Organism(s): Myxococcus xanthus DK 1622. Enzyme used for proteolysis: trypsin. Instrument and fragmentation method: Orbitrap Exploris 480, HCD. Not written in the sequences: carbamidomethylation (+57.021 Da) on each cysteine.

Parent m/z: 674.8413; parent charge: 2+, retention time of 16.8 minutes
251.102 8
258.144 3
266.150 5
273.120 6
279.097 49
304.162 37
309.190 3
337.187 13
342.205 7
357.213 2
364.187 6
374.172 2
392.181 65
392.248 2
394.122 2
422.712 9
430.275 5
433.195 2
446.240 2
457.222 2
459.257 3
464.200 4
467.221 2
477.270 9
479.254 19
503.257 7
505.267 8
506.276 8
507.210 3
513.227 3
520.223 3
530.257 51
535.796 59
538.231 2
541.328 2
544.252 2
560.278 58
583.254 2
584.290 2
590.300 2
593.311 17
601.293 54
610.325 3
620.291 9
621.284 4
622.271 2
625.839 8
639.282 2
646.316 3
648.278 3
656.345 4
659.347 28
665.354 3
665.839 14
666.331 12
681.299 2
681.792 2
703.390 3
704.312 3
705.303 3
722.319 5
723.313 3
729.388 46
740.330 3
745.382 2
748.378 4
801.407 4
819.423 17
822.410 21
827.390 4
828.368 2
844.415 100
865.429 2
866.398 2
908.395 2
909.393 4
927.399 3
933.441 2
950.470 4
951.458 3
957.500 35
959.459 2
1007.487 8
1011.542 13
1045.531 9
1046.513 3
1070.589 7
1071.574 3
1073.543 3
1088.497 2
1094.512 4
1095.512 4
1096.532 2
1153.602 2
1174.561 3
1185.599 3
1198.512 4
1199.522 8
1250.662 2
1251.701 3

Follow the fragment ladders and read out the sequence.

The precursor at m/z 674.8413, charge 2+, has a neutral mass of 1347.668 Da.

Reading from the C-terminal end, the y series starts at water plus a proton (19.018):
y2 304.162: +285.144 = maybe E + R, or V + W; order not shown
y4 530.257: +226.095 = maybe E + P; order not shown
y5 601.293: +71.036 = A
y6 729.388: +128.095 = K
y7 844.415: +115.027 = D
y8 957.500: +113.085 = L/I
y9 1070.589: +113.089 = L/I
y10 1185.599: +115.010 = D
From the last y ion up to MH+: 163.08 = Y

b-ion series, N-terminus onward, starting at 1.007 (a proton):
b2 279.097: +278.090 = maybe D + Y, or F + M, or M + M(+15.99); order not shown
b3 392.181: +113.084 = L/I
b4 505.267: +113.086 = L/I
b5 620.291: +115.024 = D
b7 819.423: +199.132 = maybe A + K; order not shown
b? 1174.561: +355.138 = a stretch that the mass alone does not identify
From the last b ion to the whole peptide (MH+ - H2O): 156.10 = R

Joining the ladders at b 1174.561 and y 304.162: 129.04 = E

Together the steps give YDLLDKA[226.095]ER, with each open stretch written as its mass. Mass does not tell L from I, so L stands for either.

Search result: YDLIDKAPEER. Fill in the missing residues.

226.095: PE, 226.095 by calculation
The whole peptide comes to 1347.667 Da, against 1347.668 measured.

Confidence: 99%
What each peak is:
304.162: y2
530.257: y4
601.293: y5
729.388: y6
844.415: y7
422.712: y7(2+)
957.500: y8
479.254: y8(2+)
1070.589: y9
535.796: y9(2+)
1185.599: y10
593.311: y10(2+)
279.097: b2
392.181: b3
505.267: b4
620.291: b5
819.423: b7
1174.561: b10
513.227: y4-17
827.390: y7-17
374.172: b3-18
801.407: b7-18
251.102: a2
364.187: a3
477.270: a4
665.839: p-18(2+)
666.331: p-17(2+)
342.205: internal-DLI
357.213: internal-IDK